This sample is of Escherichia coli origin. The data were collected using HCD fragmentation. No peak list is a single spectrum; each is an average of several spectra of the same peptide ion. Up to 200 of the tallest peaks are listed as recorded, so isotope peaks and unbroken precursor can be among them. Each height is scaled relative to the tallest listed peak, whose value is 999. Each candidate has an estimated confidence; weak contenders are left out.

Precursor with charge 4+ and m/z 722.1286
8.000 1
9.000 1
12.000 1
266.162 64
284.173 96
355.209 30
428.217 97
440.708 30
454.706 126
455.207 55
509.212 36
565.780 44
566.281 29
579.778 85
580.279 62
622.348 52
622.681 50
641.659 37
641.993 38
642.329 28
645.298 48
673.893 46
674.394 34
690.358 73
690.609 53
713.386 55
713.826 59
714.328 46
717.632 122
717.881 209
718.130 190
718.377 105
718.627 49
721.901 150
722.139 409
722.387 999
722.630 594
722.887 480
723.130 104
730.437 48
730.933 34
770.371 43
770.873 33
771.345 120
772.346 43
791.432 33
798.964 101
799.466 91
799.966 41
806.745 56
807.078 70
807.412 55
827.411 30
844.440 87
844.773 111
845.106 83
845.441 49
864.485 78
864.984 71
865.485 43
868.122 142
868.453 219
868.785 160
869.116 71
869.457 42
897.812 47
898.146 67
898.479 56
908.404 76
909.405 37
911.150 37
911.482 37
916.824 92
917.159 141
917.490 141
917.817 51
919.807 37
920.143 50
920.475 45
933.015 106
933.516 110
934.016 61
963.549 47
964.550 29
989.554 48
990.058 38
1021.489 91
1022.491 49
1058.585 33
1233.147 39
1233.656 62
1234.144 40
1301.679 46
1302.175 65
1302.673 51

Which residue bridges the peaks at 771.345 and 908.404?
The step is 137.059; histidine (H) has residue mass 137.059 and matches it.

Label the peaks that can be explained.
{"284.173": "y2+ +HK", "355.209": "y3+ +A", "963.549": "y9+", "673.893": "y13++", "730.437": "y14++ +L", "798.964": "y15++ +H", "864.485": "y16++ +M", "933.015": "y17++ +H", "622.348": "y17+++", "989.554": "y18++ +I", "897.812": "y24+++", "916.824": "y25+++ +G", "509.212": "b5+", "771.345": "b7+ +VY", "908.404": "b8+ +H", "454.706": "b8++", "1021.489": "b9+ +I", "579.778": "b10++ +H", "645.298": "b11++ +M", "713.826": "b12++ +H", "770.371": "b13++ +L", "641.659": "b17+++", "806.745": "b22+++", "844.440": "b23+++ +L", "1301.679": "b24++ +A", "868.122": "b24+++", "266.162": "y2-H2O+", "717.632": "precursor-H2O++++", "717.881": "precursor-NH3++++", "722.139": "precursor++++", "455.207": "b8++ isotope", "580.279": "b10++ isotope", "622.681": "y17+++ isotope", "641.993": "b17+++ isotope", "642.329": "b17+++ 2nd isotope", "674.394": "y13++ isotope", "714.328": "b12++ isotope", "718.130": "precursor-NH3++++ isotope", "718.377": "precursor-NH3++++ 2nd isotope", "718.627": "precursor-NH3++++ 3rd isotope", "722.387": "precursor++++ isotope", "722.630": "precursor++++ 2nd isotope", "722.887": "precursor++++ 3rd isotope", "730.933": "y14++ isotope", "770.873": "b13++ isotope", "772.346": "b7+ isotope", "799.466": "y15++ isotope", "799.966": "y15++ 2nd isotope", "807.078": "b22+++ isotope", "807.412": "b22+++ 2nd isotope", "844.773": "b23+++ isotope", "845.106": "b23+++ 2nd isotope", "845.441": "b23+++ 3rd isotope", "864.984": "y16++ isotope", "865.485": "y16++ 2nd isotope", "868.453": "b24+++ isotope", "868.785": "b24+++ 2nd isotope", "869.116": "b24+++ 3rd isotope", "898.146": "y24+++ isotope", "898.479": "y24+++ 2nd isotope", "909.405": "b8+ isotope", "917.159": "y25+++ isotope", "917.490": "y25+++ 2nd isotope", "917.817": "y25+++ 3rd isotope", "933.516": "y17++ isotope", "934.016": "y17++ 2nd isotope", "964.550": "y9+ isotope", "990.058": "y18++ isotope", "1022.491": "b9+ isotope", "1302.175": "b24++ isotope", "1302.673": "b24++ 2nd isotope"}

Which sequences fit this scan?
1. HGGQEVYHIHMHLLGGRPLGPMLAHK (99%)